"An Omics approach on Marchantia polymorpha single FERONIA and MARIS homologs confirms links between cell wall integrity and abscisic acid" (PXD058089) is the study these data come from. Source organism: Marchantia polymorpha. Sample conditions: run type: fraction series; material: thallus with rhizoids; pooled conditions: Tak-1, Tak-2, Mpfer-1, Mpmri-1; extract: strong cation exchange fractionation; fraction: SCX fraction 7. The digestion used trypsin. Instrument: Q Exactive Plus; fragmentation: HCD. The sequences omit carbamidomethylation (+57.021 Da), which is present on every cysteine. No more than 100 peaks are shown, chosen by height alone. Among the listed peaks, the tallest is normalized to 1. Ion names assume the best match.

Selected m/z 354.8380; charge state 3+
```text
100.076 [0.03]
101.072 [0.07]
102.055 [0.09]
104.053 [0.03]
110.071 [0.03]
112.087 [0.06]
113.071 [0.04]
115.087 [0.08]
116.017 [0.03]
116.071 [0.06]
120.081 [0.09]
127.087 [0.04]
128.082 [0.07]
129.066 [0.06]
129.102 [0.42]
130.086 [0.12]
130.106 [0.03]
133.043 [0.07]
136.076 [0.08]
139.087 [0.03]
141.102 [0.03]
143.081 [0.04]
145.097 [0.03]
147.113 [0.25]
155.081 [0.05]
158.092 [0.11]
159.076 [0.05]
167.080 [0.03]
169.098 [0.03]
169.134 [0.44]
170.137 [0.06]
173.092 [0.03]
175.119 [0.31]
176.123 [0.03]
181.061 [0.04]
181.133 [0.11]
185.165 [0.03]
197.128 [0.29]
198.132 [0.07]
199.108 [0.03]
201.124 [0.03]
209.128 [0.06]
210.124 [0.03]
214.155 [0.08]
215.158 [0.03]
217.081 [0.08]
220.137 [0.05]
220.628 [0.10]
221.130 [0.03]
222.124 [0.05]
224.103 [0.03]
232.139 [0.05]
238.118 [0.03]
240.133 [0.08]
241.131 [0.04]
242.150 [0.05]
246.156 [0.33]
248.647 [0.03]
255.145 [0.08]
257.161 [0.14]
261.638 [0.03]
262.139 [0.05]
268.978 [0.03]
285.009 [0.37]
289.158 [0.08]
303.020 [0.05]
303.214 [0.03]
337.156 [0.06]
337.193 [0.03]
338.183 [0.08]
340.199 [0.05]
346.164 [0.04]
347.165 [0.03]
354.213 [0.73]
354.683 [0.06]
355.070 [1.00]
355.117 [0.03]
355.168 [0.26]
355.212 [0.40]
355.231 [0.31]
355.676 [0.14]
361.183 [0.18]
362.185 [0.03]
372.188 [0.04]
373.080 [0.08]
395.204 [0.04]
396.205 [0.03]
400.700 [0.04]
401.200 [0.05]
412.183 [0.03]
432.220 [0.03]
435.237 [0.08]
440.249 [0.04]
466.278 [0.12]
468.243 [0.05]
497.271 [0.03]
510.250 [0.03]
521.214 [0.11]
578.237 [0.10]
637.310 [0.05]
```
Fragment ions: 175.119 is y_1, 246.156 is y_2, 361.183 is y_3, 521.214 is y_4, 578.237 is y_5, 346.164 is y_6++, 257.161 is b_2, 372.188 is b_3, 158.092 is y_1-NH3, 337.156 is y_6-H2O++, 240.133 is b_2-NH3, 120.081 is b_2-H2O++, 468.243 is b_4-NH3, 101.072 is a_1, 112.087 is imm. R-NH3, 133.043 is imm. C(cam), 176.123 is y_1 isotope, 362.185 is y_3 isotope
Rank 1: QKDIGCDAR (near certain)
Chemical formula: C41H71N15O16S
Precursor error: -0.2 ppm
Intensity explained: 19%
Bonds covered: 7 of 8
Measured neutral mass: 1061.492 Da
Residues the ladder does not order: Q1-K2